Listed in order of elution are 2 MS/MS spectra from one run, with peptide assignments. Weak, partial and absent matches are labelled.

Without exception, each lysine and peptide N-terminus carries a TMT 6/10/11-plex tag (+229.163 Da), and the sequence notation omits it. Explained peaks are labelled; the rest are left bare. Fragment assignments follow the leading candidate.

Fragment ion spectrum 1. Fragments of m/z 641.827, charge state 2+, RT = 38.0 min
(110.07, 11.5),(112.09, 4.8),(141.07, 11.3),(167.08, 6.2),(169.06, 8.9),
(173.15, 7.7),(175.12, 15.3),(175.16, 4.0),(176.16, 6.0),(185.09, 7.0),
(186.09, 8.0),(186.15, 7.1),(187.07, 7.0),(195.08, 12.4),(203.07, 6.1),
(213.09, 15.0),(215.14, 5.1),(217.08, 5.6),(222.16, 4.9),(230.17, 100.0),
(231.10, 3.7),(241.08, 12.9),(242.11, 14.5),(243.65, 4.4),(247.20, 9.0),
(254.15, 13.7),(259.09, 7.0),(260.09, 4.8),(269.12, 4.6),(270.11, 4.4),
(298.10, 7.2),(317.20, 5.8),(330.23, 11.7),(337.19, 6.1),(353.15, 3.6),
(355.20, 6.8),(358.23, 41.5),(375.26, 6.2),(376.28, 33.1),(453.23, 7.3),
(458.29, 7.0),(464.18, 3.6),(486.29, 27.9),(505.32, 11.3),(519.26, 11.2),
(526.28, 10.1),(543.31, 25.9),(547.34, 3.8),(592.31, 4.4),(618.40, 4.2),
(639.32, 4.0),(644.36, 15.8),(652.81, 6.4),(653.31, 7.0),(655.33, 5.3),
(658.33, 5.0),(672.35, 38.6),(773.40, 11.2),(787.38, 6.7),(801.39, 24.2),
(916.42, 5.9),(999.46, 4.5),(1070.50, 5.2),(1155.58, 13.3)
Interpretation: unidentified
Neutral mass: 1281.639 Da

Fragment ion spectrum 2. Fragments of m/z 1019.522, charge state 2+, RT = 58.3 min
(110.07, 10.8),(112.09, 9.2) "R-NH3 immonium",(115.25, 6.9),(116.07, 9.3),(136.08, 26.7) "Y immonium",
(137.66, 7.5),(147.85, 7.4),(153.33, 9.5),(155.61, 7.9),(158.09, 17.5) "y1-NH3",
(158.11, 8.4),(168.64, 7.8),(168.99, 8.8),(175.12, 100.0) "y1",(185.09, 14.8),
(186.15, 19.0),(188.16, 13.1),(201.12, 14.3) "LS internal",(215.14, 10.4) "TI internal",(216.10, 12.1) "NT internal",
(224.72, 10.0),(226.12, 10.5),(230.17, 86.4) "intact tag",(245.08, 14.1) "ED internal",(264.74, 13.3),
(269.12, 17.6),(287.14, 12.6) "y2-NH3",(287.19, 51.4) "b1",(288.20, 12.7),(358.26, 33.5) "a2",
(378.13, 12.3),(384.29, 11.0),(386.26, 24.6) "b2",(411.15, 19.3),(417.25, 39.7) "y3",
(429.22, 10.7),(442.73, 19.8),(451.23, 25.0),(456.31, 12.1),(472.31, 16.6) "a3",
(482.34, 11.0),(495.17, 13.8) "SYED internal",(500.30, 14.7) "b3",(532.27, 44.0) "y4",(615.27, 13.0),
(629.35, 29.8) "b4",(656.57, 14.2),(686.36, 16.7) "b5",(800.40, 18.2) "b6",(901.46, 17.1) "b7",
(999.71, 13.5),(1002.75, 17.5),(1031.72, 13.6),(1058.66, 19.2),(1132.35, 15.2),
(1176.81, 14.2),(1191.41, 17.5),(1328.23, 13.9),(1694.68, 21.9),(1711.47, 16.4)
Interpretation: GVNEGNTILSYEDLER
Match probability: 0.98
Competing matches: -
Share of listed intensity explained: 55%
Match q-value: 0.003
Taxon: Pisum sativum
Neutral mass: 2037.029 Da

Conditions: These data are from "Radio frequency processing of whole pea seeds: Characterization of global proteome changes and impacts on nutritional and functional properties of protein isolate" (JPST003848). The sample was sourced from Lathyrus oleraceus subsp. oleraceus. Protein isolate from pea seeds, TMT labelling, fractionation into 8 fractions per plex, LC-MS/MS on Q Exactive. The sample: material: seed protein isolate. The digesting enzyme was trypsin. Instrument: Q Exactive (fragmentation by HCD).